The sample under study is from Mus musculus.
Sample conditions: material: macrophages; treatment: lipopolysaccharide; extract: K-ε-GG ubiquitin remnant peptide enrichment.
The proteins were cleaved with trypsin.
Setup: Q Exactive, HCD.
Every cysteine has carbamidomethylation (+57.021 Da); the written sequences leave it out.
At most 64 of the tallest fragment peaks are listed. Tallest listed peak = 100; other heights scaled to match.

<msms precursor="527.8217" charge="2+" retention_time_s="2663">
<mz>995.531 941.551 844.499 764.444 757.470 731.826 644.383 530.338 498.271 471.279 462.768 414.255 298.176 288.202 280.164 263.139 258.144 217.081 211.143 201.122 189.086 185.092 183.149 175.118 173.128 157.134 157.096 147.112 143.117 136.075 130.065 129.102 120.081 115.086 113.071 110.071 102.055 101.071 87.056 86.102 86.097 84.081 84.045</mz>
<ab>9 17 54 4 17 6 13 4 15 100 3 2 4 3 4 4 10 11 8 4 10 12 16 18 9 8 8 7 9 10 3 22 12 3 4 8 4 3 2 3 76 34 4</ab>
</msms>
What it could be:
1. LPSLNK(gg)LR | 0.99
Formula: C46H83N15O13; Theoretical neutral mass: 1053.6295 Da; Matched intensity: 65%; Bonds covered: 7 of 7; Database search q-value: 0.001; Species: Mus musculus; Neutral mass: 1053.629 Da; Order taken from the database: none
Fragment annotation:
175.118: y1+
288.202: y2+
530.338: y3+
644.383: y4+
757.470: y5+
844.499: y6+
941.551: y7+
471.279: y7++
211.143: b2+
298.176: b3+
462.768: y7-NH3++
280.164: b3-H2O+
183.149: a2+
157.096: internal-PS-CO
173.128: internal-SL-CO
185.092: internal-PS
201.122: internal-SL
86.097: imm(L/I)
87.056: imm(N)